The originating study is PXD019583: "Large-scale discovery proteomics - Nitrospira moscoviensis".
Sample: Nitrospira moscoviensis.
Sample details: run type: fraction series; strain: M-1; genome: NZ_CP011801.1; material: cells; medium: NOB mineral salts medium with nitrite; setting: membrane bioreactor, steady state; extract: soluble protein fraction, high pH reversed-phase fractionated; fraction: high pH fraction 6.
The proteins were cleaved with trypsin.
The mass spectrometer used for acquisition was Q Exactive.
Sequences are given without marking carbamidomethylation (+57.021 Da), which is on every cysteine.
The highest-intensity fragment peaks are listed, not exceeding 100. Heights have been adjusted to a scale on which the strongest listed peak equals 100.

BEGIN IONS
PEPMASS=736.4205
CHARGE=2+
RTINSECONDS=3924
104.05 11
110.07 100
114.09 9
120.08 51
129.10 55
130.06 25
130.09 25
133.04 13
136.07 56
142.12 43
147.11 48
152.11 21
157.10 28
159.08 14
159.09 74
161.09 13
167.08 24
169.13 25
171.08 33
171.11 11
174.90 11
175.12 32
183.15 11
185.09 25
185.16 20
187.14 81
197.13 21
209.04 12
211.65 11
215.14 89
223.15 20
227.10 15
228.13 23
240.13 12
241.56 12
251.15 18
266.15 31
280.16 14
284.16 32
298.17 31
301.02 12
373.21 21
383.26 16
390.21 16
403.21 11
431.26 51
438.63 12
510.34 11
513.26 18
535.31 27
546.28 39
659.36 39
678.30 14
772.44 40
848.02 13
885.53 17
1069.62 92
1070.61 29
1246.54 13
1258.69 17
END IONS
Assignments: 147.11 y1 +K, 431.26 y4 +GNI, 546.28 y5 +D, 659.36 y6 +L, 772.44 y7 +L, 885.53 y8 +L, 1069.62 y10 +PS, 535.31 y10^2, 215.14 b2 +LT, 403.21 b4 +ST, 129.10 y1-18, 130.09 y1-17, 197.13 b2-18, 284.16 b3-18, 187.14 a2, 280.16 int. PSL-18, 298.17 int. PSL
Top candidate: LTSTPSLLLDGNIK
Estimated confidence: 99%
Modifications: none; Molecular formula: C65H114N16O22; Precursor error: -2.0 ppm; Matched intensity: 42%; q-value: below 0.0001; Protein match: Putative Disulfide oxidoreductase dsbA (NITMOv2_0557, A0A0K2G7R3); Position in protein: 179-192; Taxon: Nitrospira moscoviensis; Order not shown by the fragments: L1-T2, S3-T4, P5-S6, G11-I13